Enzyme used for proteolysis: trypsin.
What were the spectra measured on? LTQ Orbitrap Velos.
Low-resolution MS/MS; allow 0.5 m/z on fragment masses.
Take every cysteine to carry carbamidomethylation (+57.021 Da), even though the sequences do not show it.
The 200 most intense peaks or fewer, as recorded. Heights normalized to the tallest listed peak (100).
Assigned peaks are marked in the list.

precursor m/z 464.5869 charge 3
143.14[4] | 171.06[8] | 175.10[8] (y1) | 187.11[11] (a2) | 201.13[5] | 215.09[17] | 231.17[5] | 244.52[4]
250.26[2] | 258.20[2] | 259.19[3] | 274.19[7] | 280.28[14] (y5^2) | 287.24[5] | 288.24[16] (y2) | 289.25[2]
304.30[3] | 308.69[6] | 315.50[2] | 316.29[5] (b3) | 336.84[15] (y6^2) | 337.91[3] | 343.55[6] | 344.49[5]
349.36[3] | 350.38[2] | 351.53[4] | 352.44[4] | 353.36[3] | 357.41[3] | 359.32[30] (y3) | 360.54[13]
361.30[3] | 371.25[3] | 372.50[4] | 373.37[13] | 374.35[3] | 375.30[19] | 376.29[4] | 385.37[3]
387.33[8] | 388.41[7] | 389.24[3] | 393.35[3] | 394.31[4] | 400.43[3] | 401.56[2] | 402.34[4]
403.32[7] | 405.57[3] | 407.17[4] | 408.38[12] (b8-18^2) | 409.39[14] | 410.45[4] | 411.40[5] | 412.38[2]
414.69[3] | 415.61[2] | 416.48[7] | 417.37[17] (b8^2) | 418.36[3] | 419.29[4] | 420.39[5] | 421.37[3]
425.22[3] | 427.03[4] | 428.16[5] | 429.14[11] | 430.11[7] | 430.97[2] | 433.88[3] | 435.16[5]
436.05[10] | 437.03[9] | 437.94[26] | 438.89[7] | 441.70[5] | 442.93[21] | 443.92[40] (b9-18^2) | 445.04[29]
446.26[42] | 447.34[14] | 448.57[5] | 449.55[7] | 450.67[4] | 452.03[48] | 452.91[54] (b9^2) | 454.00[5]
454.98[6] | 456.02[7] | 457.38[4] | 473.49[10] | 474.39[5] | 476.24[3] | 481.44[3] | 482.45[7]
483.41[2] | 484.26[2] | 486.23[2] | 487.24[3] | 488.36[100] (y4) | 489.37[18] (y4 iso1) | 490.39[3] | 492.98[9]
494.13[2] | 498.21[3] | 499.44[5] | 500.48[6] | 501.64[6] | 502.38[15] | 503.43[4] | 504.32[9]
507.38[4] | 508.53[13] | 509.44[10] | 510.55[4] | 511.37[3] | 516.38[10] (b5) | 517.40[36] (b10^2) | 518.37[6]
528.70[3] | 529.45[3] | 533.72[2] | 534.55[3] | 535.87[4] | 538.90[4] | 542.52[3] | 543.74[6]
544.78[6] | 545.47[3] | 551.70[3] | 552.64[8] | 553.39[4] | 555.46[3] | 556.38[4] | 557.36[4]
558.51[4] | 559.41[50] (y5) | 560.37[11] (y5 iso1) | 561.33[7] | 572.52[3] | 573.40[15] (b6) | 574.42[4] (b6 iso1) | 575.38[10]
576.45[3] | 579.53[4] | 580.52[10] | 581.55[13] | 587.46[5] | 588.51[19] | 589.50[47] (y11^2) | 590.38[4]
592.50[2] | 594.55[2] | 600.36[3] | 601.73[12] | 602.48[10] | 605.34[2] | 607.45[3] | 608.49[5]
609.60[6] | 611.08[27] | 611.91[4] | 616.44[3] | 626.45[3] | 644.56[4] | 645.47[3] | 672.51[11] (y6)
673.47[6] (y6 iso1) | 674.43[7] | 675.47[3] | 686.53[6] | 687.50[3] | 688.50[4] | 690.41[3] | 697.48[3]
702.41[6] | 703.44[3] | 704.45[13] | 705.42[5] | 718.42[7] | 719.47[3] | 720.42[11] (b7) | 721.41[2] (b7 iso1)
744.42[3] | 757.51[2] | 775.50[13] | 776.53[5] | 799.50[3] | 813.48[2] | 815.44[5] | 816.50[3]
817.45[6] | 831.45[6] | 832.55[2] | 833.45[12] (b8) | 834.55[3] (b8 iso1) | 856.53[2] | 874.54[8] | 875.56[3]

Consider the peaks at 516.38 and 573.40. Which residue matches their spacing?
Delta = 57.02; match: glycine (G) (residue mass 57.02).

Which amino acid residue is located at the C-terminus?
R, arginine.

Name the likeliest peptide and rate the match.
1. TLTLSGM[+15.9949]LAEAIR 99%

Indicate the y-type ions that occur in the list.
y1, y2, y3, y4, y5, y6 and y11.

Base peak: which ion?
m/z 488.36 = y4; the last 4 residues (EAIR), charge 1+.

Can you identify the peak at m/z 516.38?
Assignment for m/z 516.38: b5, i.e. the first 5 residues (TLTLS), charge 1+.